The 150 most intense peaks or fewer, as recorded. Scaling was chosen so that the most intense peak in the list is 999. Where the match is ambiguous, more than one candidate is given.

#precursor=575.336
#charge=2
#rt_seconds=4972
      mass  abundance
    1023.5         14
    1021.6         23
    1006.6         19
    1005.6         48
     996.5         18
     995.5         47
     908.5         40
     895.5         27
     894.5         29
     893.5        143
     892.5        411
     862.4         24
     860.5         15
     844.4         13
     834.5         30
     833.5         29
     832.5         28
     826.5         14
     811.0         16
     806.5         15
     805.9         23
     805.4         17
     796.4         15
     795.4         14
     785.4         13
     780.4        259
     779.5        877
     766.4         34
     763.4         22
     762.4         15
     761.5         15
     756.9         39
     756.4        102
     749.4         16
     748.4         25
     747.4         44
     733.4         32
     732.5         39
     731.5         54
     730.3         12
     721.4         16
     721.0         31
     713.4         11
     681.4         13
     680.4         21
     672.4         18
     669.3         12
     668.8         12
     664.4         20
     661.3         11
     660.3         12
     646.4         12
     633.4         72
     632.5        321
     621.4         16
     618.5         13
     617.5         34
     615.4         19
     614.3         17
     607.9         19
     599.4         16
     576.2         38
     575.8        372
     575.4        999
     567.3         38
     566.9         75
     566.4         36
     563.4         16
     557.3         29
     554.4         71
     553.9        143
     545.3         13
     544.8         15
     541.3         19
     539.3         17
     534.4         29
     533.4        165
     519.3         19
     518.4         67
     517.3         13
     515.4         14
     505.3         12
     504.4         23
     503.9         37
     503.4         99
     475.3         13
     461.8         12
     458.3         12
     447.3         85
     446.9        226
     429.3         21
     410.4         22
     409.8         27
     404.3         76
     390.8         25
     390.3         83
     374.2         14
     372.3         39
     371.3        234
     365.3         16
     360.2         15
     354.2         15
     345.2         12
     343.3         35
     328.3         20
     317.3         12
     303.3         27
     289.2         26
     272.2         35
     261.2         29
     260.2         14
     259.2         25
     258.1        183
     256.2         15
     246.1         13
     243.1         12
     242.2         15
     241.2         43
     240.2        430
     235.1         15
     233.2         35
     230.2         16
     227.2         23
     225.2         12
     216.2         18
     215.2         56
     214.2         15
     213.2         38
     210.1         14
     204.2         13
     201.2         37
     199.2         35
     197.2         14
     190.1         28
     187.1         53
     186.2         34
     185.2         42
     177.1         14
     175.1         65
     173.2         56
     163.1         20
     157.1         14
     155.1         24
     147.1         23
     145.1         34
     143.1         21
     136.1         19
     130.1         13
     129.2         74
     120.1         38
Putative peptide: [Carbamyl]-TIIFVETKR
ID confidence: 85%
PTMs: carbamylation on the N-terminus; Monoisotopic mass: 1148.6554 Da; Bonds covered: 8 of 8; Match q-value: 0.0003; Protein match: Probable ATP-dependent RNA helicase DDX17 (DDX17, Q92841); Position in protein: 421-429; Taxon: Homo sapiens; Residues the ladder does not order: none
Peak labels:
779.5: y6
240.2: b2-18
892.5: y7
632.5: y5
780.4: y6 M+1
371.3: b3
446.9: y7^2
258.1: b2
533.4: y4
893.5: y7 M+1
503.4: y8^2
390.3: y6^2
404.3: y3
633.4: y5 M+1
518.4: b4
175.1: y1
1005.6: y8
372.3: b3 M+1
120.1: imm. F
343.3: a3
617.5: b5
145.1: b1
534.4: y4 M+1
303.3: y2
615.4: y5-17
1006.6: y8 M+1
519.3: b4 M+1
618.5: b5 M+1

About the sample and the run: The sample was sourced from Homo sapiens. Enzyme: trypsin. Measured on Orbitrap Fusion Lumos (HCD). Fragment m/z values are accurate only to about 0.5.